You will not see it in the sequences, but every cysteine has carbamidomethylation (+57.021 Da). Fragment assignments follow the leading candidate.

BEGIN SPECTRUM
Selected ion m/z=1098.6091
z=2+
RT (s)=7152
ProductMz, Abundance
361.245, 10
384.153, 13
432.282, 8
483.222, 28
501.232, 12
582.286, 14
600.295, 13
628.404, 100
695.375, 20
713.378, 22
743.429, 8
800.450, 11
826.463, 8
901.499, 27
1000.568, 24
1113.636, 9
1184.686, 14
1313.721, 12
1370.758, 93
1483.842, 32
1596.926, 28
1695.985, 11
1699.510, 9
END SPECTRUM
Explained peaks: 628.404 is y6, 1370.758 is y14, 1483.842 is y15, 483.222 is b6-H2O, 1596.926 is y16, 901.499 is y9, 1000.568 is y10, 713.378 is b8, 695.375 is b8-H2O, 1184.686 is y12, 582.286 is b7-H2O, 384.153 is b5-H2O, 600.295 is b7, 501.232 is b6, 1313.721 is y13, 1695.985 is y17, 800.450 is y8, 361.245 is y3, 1113.636 is y11, 743.429 is y7, 826.463 is b9, 432.282 is y4
Peptide candidates: {"SAGADVVLIGEALVTGDPVATLK": "99%"}
PTMs: none; Calculated monoisotopic mass: 2195.2049 Da; Error: -0.6 ppm; Share of listed intensity explained: 98%; Cleavages seen: 14 of 22; Precursor neutral mass: 2195.204 Da

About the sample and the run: The sample is from Microbacterium sp. The sample: strain: HG3. For digestion, trypsin was used. Instrument used: Q Exactive HF.